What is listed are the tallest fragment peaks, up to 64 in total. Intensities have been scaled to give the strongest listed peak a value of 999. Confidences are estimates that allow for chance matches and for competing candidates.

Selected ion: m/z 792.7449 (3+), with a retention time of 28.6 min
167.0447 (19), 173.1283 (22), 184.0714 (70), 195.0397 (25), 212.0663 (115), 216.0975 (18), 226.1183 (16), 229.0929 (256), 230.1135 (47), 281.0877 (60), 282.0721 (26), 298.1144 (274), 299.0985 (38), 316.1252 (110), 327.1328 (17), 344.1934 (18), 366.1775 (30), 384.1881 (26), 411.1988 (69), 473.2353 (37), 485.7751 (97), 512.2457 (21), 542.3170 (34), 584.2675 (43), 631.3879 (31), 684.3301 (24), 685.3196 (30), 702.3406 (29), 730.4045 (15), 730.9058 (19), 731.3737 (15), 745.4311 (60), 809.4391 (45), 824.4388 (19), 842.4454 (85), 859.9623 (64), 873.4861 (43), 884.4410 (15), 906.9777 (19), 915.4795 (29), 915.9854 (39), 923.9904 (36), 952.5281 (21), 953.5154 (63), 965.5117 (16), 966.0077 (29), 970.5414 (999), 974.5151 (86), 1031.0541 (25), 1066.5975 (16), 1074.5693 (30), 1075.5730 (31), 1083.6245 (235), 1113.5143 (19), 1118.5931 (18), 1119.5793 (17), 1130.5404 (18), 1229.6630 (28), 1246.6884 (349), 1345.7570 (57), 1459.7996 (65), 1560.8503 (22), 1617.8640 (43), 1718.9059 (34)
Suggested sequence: NNSITQTGTNVYLPQNSQLRK [0.99]
Modifications: none; Chemical formula: C100H166N32O35; Calculated monoisotopic mass: 2375.2193 Da; Bonds covered: 15 of 20; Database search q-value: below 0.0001; From protein: Endonuclease/exonuclease/phosphatase (Fjoh_0074, A5FNW0); Protein positions: 169-189; Protein's organism: Flavobacterium johnsoniae
Interpreted peaks: 212.0663 -> b2-NH3, 216.0975 -> int. TN, 226.1183 -> int. PQ, 229.0929 -> b2, 230.1135 -> int. TQ, 298.1144 -> b3-H2O, 299.0985 -> b3-NH3, 316.1252 -> b3, 411.1988 -> b4-H2O, 485.7751 -> y8^2, 512.2457 -> b5-H2O, 542.3170 -> y9^2, 631.3879 -> y5, 730.4045 -> y12^2, 730.9058 -> y12^2+i, 745.4311 -> y6, 809.4391 -> y14^2, 859.9623 -> y15^2, 873.4861 -> y7, 915.4795 -> y16-NH3^2, 915.9854 -> y16-NH3^2+i, 923.9904 -> y16^2, 952.5281 -> y8-H2O, 953.5154 -> y8-NH3, 965.5117 -> y17-H2O^2, 966.0077 -> y17-NH3^2, 970.5414 -> y8, 974.5151 -> y17^2, 1031.0541 -> y18^2, 1066.5975 -> y9-NH3, 1074.5693 -> y19^2, 1083.6245 -> y9, 1113.5143 -> b11-NH3, 1130.5404 -> b11, 1229.6630 -> y10-NH3, 1246.6884 -> y10, 1345.7570 -> y11, 1459.7996 -> y12, 1560.8503 -> y13, 1617.8640 -> y14, 1718.9059 -> y15

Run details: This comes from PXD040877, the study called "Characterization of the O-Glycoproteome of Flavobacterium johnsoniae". The sample is from Flavobacterium johnsoniae UW101. Conditions of this sample: strain: UW101; extract: SDS-PAGE gel bands, trypsin digest. The peptides result from digestion with trypsin. Instrument: Orbitrap Fusion Lumos.